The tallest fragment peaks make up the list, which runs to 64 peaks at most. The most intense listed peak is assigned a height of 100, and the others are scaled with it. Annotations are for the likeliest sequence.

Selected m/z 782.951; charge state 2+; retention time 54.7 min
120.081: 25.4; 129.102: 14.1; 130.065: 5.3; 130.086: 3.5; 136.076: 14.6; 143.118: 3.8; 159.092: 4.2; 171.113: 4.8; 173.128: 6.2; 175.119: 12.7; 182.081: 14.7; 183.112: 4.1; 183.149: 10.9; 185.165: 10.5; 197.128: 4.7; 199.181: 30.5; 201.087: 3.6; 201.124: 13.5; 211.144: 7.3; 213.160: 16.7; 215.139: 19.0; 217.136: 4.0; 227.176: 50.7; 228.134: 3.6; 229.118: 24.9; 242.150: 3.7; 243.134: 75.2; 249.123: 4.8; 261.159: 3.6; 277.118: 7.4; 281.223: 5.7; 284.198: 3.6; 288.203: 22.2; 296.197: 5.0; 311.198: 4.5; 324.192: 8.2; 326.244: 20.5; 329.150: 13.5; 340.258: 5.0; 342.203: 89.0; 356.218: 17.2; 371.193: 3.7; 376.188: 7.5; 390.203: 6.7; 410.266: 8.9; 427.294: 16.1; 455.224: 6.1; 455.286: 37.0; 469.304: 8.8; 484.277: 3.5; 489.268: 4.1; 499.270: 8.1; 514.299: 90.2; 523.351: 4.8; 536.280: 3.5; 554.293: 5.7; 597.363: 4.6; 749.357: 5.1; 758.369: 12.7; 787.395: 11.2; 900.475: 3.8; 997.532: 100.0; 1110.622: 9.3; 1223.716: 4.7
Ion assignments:
mz,ion
175.12,y1
288.20,y2
514.30,y4
787.40,y7
900.48,y8
997.53,y9
499.27,y9²⁺
1110.62,y10
243.13,b2
342.20,b3
455.29,b4
324.19,b3-H2O
215.14,a2
427.29,a4
143.12,LG-CO internal
171.11,LG internal
183.15,LP-CO internal
185.17,VL-CO internal
199.18,LL-CO internal
201.12,EV-CO internal
211.14,LP internal
213.16,VL internal
227.18,LL internal
229.12,EV internal
326.24,VLL internal
Peptide: IEVLLPLGTDPELR
Confidence: 99%
Cleavages seen: 9 of 13 | Cleavage: one end was not made by the enzyme | Order taken from the database: I1-E2, G8-D10, P11-E12

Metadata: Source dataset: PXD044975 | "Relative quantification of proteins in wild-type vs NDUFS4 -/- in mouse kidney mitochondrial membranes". The sample was obtained from Mus musculus. Kidney mitochondrial membranes (20 µg) digested with trypsin in 0.5% deoxycholate for 48 h; deoxycholate removed by ethyl acetate extraction; nano C18 reverse-phase LC, 84 min gradient; Q Exactive Plus, HCD top-10 DDA, label-free. Recorded for this sample: material: kidney mitochondrial membranes; genotype: Ndufs4 knockout (-/-); health: Leigh syndrome model; time: age 4-5 weeks. Peptides were generated by digestion with trypsin. MS/MS fragmentation: HCD.